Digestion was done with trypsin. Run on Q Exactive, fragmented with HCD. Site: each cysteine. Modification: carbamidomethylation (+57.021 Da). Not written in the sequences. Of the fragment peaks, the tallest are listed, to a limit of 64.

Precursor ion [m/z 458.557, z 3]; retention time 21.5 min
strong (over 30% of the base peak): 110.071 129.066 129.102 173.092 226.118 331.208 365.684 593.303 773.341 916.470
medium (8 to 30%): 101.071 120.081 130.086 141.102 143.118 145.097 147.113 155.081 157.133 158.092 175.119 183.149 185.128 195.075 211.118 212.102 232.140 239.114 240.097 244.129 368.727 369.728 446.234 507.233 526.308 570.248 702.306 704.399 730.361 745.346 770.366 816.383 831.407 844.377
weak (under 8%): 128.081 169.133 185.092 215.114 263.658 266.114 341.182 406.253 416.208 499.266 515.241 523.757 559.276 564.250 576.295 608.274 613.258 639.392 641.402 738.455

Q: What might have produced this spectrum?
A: QQANTTHFDVGR
How sure: 99%

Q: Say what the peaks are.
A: 110.07 (immonium H); 331.21 (y3); 593.30 (y5); 365.68 (y6²⁺); 240.10 (b2-NH3); 730.36 (y6); 446.23 (y4); 175.12 (y1); 239.11 (b2-H2O); 101.07 (a1); 120.08 (immonium F); 232.14 (y2); 831.41 (y7); 158.09 (y1-NH3); 416.21 (y7²⁺); 559.28 (y10²⁺); 515.24 (y9-NH3²⁺); 523.76 (y9²⁺); 215.11 (y2-NH3)

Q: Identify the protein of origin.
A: DNA damage-inducible protein D (dinD, P23840), residues 226 to 237.